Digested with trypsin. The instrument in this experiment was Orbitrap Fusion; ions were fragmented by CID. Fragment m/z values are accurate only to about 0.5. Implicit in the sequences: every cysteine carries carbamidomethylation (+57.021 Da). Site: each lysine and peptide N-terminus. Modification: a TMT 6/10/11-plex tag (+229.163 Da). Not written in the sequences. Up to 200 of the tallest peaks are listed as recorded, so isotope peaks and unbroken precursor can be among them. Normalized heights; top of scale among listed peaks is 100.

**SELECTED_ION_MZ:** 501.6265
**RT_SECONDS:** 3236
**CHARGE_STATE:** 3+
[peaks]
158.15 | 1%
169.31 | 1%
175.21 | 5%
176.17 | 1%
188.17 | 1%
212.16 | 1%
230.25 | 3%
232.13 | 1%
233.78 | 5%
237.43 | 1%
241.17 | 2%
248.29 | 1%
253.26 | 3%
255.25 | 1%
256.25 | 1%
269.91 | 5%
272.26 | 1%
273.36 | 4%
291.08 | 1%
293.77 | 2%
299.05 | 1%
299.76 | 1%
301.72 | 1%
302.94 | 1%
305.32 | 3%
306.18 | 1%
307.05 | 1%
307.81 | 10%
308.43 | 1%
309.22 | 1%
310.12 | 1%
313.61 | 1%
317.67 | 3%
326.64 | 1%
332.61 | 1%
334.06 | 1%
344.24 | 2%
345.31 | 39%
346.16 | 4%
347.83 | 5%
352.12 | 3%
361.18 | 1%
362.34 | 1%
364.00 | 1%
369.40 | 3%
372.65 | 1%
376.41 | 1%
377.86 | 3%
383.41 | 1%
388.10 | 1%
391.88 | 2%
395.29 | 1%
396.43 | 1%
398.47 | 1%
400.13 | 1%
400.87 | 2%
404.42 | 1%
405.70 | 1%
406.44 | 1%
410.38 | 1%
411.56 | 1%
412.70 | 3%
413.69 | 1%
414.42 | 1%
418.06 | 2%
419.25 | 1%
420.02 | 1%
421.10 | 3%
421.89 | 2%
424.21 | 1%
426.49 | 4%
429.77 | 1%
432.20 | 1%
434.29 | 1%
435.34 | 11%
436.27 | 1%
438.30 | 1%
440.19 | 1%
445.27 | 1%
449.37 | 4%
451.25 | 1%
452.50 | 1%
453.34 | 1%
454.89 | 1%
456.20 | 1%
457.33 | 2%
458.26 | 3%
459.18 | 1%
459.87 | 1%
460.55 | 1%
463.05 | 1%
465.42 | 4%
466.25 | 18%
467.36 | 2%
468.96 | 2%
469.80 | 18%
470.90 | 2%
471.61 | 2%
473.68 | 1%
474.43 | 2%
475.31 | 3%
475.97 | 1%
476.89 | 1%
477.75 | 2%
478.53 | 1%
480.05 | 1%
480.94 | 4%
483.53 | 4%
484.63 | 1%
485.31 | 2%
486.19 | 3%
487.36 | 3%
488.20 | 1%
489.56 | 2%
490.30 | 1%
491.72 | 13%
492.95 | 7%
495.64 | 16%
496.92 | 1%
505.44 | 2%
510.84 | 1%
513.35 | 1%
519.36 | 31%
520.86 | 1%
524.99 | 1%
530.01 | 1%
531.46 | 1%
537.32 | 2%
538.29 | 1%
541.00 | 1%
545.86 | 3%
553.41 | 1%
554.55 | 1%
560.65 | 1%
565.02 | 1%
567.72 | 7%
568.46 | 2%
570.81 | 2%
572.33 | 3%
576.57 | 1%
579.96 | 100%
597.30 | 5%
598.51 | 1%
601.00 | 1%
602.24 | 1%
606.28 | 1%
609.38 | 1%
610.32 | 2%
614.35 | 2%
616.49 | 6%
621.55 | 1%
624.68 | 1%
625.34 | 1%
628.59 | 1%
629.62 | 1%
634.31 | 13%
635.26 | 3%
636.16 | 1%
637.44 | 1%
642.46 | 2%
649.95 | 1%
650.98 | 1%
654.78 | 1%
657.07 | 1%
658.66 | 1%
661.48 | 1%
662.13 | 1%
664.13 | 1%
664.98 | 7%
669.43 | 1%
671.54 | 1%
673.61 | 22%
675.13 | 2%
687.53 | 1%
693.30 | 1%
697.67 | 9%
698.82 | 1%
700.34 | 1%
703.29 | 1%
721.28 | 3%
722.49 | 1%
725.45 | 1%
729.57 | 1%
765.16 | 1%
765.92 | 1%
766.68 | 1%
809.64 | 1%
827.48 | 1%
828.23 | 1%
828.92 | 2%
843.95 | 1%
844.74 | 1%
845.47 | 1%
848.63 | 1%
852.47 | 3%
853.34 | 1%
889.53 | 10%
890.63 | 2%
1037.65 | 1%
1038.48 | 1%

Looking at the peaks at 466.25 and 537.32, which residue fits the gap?
The interval measures 71.07 and matches alanine (A), residue mass 71.04.

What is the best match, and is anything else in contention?
DLRPASPAPPPR
Estimated confidence: very strong, 99%

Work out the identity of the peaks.
579.96 = y11 2+, 345.31 = b1, 519.36 = b8 2+ or y5-H2O, 466.25 = y4, 495.64 = prec-H2O 3+, 634.31 = y6, 435.34 = b6 2+, 889.53 = y9, 307.81 = b3 2+, 664.98 = b11 2+, 175.21 = y1, 635.26 = y6 M+1, 317.67 = y6 2+, 369.40 = y3, 458.26 = b2, 537.32 = y5, 614.35 = b3, 467.36 = y4 M+1, 890.63 = y9 M+1, 538.29 = y5 M+1, 459.18 = b2 M+1

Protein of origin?
Calponin-homology (CH) domain-containing protein (PAPYR_3192, A0ABQ8UUY8), residues 199 to 210.

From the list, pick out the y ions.
y1, y3, y4, y5, y6, y9 and y11.

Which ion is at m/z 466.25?
The m/z 466.25 peak is y4, meaning the last 4 residues (PPPR), charge 1+.

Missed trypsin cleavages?
No missed cleavages.